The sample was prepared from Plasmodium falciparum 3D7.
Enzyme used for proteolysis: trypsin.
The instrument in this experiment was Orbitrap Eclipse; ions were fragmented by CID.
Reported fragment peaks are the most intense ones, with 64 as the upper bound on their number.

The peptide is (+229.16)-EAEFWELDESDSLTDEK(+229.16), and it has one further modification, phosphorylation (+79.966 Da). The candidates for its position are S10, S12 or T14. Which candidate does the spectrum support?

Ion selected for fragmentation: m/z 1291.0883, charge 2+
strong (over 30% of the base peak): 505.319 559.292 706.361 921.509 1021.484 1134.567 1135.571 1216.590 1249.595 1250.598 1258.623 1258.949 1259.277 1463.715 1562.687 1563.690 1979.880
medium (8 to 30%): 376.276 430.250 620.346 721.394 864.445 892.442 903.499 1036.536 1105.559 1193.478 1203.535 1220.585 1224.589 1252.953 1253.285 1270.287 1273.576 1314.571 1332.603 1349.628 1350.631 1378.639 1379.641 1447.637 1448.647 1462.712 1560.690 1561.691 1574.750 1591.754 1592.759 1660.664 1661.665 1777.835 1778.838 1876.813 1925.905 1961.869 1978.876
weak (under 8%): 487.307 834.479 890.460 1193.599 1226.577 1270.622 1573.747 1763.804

When tested against y6+ at 921.509, y7+ at 1036.536 and b11+ at 1660.664, the placement at S10 holds and the placement at S12 does not. Agreement with y6+ at 921.509, y7+ at 1036.536 and b11+ at 1660.664 is found for S10 but not for T14. S10 is the modified position, so the peptide reads (+229.16)-EAEFWELDES(+79.97)DSLTDEK(+229.16).

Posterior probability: 98%
Assigned peaks: 376.276 (y1+); 505.319 (y2+); 620.346 (y3+); 721.394 (y4+); 834.479 (y5+); 921.509 (y6+); 1036.536 (y7+); 1203.535 (y8+); 1560.690 (y11+); 430.250 (b2+); 559.292 (b3+); 706.361 (b4+); 892.442 (b5+); 1021.484 (b6+); 1134.567 (b7+); 1249.595 (b8+); 1378.639 (b9+); 1660.664 (b11+); 487.307 (y2-H2O+); 903.499 (y6-H2O+); 1105.559 (y8-H3PO4+); 1314.571 (y9-H2O+); 1349.628 (y10-H3PO4+); 1462.712 (y11-H3PO4+); 1591.754 (y12-H3PO4+); 1777.835 (y13-H3PO4+); 1562.687 (b11-H3PO4+); 1978.876 (b15-H3PO4+); 864.445 (a5+); 1135.571 (b7+ isotope); 1250.598 (b8+ isotope); 1350.631 (y10-H3PO4+ isotope); 1379.641 (b9+ isotope); 1463.715 (y11-H3PO4+ isotope); 1561.691 (y11+ isotope); 1563.690 (b11-H3PO4+ isotope); 1592.759 (y12-H3PO4+ isotope); 1661.665 (b11+ isotope)